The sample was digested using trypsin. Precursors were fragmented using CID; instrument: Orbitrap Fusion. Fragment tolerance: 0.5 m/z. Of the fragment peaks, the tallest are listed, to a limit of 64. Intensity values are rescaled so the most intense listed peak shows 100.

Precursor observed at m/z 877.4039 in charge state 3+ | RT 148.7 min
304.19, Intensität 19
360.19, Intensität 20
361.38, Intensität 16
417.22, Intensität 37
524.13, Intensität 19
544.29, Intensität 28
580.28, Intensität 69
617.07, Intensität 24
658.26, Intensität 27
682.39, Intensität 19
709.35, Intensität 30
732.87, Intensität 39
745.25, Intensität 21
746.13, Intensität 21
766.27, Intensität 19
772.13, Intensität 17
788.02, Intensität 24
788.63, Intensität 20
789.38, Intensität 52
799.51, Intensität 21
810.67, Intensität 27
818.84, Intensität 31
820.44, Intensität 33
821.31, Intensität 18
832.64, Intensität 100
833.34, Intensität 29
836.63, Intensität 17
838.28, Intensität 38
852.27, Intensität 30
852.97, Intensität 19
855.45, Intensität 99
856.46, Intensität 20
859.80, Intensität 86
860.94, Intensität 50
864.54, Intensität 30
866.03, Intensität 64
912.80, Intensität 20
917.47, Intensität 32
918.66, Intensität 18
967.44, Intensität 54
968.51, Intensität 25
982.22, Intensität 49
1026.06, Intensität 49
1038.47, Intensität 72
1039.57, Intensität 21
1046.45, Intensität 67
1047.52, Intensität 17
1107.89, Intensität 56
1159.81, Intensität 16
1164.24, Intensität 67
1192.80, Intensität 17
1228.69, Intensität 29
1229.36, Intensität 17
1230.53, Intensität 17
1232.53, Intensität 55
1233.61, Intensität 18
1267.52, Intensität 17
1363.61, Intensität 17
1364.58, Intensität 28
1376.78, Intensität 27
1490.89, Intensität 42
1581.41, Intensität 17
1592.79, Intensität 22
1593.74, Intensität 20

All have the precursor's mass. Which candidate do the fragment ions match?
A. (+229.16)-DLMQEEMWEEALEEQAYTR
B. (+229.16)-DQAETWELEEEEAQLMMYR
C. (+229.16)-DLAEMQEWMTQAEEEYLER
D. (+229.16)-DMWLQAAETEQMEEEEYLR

Candidate C.

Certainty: 99%
Marked peaks: [(304.19, "y2+"), (417.22, "y3+"), (580.28, "y4+"), (658.26, "b4+"), (682.39, "b9++"), (709.35, "y5+"), (732.87, "b10++"), (788.02, "b11-H2O++"), (789.38, "b5+"), (832.64, "b12++"), (838.28, "y6+"), (917.47, "b6+"), (918.66, "b6+ isotope"), (967.44, "y7+"), (968.51, "y7+ isotope"), (1026.06, "b15++"), (1038.47, "y8+"), (1039.57, "y8+ isotope"), (1046.45, "b7+"), (1047.52, "b7+ isotope"), (1107.89, "b16++"), (1164.24, "b17++"), (1228.69, "b18++"), (1232.53, "b8+"), (1233.61, "b8+ isotope"), (1267.52, "y10+"), (1363.61, "b9+"), (1592.79, "b11+"), (1593.74, "b11+ isotope")]